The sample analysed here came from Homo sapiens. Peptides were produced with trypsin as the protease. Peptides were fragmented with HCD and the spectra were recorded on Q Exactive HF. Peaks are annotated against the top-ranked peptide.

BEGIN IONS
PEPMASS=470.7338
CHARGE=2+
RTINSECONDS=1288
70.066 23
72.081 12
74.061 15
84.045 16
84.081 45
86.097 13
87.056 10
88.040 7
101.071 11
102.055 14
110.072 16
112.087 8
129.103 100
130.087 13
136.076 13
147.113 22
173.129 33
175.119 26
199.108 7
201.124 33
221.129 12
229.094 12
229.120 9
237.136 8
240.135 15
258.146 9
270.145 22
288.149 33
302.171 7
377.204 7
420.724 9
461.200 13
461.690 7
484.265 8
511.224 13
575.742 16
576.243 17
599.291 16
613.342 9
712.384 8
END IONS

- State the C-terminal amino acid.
  Arginine [R].

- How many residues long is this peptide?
  8 residues in total.

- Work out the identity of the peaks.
  74.061  immonium T
86.097  immonium L/I
87.056  a1
88.040  immonium D
110.072  immonium H
112.087  immonium R-NH3
175.119  y1
229.094  b2
484.265  y4
599.291  y5
712.384  y6

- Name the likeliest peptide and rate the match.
  NNIDTHAR [firm]

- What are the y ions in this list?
  y1, y4, y5 and y6.

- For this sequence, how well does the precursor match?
  Referenced to the computed m/z of 470.7334, the error is +0.9 ppm.

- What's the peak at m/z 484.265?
  The peak at m/z 484.265 belongs to y4, i.e. the last 4 residues (THAR), charge 1+.

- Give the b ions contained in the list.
  b2.